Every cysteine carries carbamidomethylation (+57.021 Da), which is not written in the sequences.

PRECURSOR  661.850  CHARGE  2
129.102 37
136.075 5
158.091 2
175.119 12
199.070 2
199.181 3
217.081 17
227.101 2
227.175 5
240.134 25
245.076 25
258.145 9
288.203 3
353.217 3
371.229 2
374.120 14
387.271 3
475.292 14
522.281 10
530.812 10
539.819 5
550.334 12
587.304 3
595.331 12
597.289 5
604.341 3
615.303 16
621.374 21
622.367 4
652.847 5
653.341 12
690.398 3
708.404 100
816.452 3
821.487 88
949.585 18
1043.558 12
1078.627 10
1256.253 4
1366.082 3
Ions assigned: y6 = 708.404 | y7 = 821.487 | internal EK-H2O = 240.134 | b2 = 245.076 | y5 = 621.374 | y8 = 949.585 | a2 = 217.081 | b5 = 615.303 | b3 = 374.120 | y8++ = 475.292 | y1 = 175.119 | y10-H2O++ = 595.331 | y4 = 550.334 | precursor-NH3++ = 653.341 | y9-H2O++ = 530.812 | y9 = 1078.627 | internal EK = 258.145 | Imm-Y = 136.075 | y9++ = 539.819 | b5-H2O = 597.289 | precursor-H2O++ = 652.847 | y3 = 387.271 | y10++ = 604.341 | y6-H2O = 690.398 | a5 = 587.304 | internal EKL-H2O = 353.217 | y2 = 288.203 | y1-NH3 = 158.091 | internal EKL = 371.229
Possible sequences:
- DEEKLSAYVLR [0.99]
Modified residues: none; Calculated mass: 1321.6878 Da; From protein: Modulator of apoptosis 1 (MOAP1, Q96BY2); Position in protein: 261-271; Organism: Homo sapiens; Measured neutral mass: 1321.685 Da; Stretches of unproven order: none

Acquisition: Sample source (organism): Homo sapiens. Proteolysis: trypsin. The technique used to fragment the peptides was HCD.